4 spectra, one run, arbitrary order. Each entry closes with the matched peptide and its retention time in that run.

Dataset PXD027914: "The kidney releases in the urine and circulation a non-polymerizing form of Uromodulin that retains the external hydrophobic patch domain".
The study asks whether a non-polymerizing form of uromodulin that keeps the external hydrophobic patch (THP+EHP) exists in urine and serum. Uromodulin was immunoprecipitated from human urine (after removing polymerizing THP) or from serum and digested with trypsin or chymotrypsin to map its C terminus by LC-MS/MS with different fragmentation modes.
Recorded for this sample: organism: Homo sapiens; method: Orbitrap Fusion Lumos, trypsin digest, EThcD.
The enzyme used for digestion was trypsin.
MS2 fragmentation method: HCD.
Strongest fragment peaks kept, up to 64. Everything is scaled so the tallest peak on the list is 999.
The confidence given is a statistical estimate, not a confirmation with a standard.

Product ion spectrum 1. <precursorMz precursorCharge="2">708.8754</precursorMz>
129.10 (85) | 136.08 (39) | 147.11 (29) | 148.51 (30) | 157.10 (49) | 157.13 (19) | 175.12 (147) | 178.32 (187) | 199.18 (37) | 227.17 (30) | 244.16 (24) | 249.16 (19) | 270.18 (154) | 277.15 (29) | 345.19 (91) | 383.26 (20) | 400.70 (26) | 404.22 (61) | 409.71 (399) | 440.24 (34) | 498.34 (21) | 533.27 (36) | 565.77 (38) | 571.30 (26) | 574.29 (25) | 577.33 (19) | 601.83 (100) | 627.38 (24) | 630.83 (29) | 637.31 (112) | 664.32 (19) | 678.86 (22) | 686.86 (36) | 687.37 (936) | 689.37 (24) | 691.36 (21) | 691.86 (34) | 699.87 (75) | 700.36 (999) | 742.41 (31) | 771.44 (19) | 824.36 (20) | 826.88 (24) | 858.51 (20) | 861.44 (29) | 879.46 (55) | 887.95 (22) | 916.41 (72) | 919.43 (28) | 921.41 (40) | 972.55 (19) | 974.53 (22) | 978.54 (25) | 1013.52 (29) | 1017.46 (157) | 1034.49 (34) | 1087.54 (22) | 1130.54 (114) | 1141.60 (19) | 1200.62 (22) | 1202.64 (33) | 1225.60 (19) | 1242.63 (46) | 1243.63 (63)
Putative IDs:
1. (carb)-LILTDERETQR (85%)
Matched peaks: 129.10 is a1 | 157.10 is b1 | 175.12 is y1 | 199.18 is int(IL-CO) | 227.17 is int(IL) | 270.18 is b2 | 345.19 is y5^2 | 383.26 is b3 | 400.70 is y6-H2O^2 | 404.22 is y3 | 409.71 is y6^2 | 533.27 is y4 | 565.77 is y9-NH3^2 | 574.29 is y9^2 | 630.83 is y10^2 | 689.37 is y5 | 699.87 is prec-H2O^2 | 700.36 is prec-NH3^2 | 916.41 is y7-NH3 | 1013.52 is b8 | 1017.46 is y8-NH3 | 1034.49 is y8 | 1130.54 is y9-NH3 | 1225.60 is b10-NH3 | 1242.63 is b10 | 1243.63 is y10-NH3
RT: 65.9 min

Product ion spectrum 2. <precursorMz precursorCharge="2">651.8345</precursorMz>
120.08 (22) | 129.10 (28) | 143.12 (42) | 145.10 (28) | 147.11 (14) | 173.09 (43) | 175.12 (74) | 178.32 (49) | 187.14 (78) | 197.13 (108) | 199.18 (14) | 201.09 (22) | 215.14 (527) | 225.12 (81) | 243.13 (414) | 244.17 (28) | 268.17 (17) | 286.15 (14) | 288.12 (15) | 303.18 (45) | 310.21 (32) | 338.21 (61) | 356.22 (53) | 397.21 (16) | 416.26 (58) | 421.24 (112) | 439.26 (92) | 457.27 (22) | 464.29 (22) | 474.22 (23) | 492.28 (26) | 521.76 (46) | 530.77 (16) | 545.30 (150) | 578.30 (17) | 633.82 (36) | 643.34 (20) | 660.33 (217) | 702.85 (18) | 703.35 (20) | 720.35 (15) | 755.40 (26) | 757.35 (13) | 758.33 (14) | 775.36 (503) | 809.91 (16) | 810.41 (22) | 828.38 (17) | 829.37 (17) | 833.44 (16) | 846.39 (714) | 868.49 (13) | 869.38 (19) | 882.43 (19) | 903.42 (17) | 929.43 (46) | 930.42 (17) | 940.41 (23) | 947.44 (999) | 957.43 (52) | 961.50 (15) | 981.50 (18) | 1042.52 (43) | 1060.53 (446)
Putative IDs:
1. ELLTADDELQR (90%)
Matched peaks: 145.10 is int(TA-CO) | 173.09 is int(TA) | 175.12 is y1 | 215.14 is a2 | 225.12 is b2-H2O | 243.13 is b2 | 286.15 is y2-NH3 | 288.12 is int(TAD) | 303.18 is y2 | 338.21 is b3-H2O | 356.22 is b3 | 416.26 is y3 | 439.26 is b4-H2O | 457.27 is b4 | 474.22 is y8^2 | 521.76 is y9-H2O^2 | 530.77 is y9^2 | 545.30 is y4 | 578.30 is y10-H2O^2 | 660.33 is y5 | 757.35 is y6-H2O | 758.33 is y6-NH3 | 775.36 is y6 | 828.38 is y7-H2O | 829.37 is y7-NH3 | 846.39 is y7 | 929.43 is y8-H2O | 930.42 is y8-NH3 | 947.44 is y8 | 1042.52 is y9-H2O | 1060.53 is y9
RT: 60.5 min

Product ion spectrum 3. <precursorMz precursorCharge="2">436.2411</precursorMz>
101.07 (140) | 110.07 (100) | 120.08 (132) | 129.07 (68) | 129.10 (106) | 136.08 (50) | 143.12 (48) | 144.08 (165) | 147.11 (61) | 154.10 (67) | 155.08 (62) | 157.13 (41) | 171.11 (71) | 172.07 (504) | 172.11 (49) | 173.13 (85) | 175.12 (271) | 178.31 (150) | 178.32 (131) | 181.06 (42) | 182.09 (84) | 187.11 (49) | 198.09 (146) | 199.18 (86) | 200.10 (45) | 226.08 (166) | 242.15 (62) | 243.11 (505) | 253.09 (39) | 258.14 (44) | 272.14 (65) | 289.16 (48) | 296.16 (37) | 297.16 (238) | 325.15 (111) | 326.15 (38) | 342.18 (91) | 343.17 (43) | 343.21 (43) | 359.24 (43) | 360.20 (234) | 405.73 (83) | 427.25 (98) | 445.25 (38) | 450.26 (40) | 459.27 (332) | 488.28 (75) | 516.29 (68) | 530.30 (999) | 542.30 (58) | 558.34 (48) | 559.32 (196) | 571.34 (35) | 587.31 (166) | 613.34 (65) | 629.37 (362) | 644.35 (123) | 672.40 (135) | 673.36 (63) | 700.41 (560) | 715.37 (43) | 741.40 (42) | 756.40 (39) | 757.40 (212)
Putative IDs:
1. (carb)-QAVAVANR (90%)
Matched peaks: 101.07 is immonium Q | 143.12 is int(AV-CO) | 144.08 is a1 | 171.11 is int(AV) | 172.07 is b1 | 175.12 is y1 | 226.08 is b2-NH3 | 242.15 is int(AVA) | 243.11 is b2 | 272.14 is y2-NH3 | 289.16 is y2 | 325.15 is b3-NH3 | 342.18 is b3 | 343.17 is y3-NH3 | 360.20 is y3 | 459.27 is y4 | 530.30 is y5 | 629.37 is y6 | 700.41 is y7
RT: 25.3 min

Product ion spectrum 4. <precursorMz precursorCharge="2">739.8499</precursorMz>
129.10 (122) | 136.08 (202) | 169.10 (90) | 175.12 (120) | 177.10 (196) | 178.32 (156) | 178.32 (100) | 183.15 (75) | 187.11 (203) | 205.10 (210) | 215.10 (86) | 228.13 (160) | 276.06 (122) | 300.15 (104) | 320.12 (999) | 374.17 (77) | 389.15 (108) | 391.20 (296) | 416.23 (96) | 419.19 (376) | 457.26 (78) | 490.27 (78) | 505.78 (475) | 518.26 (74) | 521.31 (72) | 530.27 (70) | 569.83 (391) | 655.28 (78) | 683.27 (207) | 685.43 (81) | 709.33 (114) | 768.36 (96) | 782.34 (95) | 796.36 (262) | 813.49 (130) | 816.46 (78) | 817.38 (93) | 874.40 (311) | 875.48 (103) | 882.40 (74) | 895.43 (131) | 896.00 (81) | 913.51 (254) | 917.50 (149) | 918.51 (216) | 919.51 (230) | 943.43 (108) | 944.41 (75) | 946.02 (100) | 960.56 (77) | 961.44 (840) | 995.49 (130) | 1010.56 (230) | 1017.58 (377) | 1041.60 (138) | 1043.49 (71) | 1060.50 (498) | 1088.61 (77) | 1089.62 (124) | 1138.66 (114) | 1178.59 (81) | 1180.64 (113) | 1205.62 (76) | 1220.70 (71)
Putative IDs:
1. GFDVVSGGTENHLF (99%)
Matched peaks: 177.10 is a2 | 205.10 is b2 | 320.12 is b3 | 391.20 is a4 | 416.23 is y3 | 419.19 is b4 | 490.27 is a5 | 518.26 is b5 | 530.27 is y4 | 817.38 is y7 | 874.40 is y8 | 943.43 is y9-H2O | 944.41 is y9-NH3 | 961.44 is y9 | 1043.49 is y10-NH3 | 1060.50 is y10
RT: 101.7 min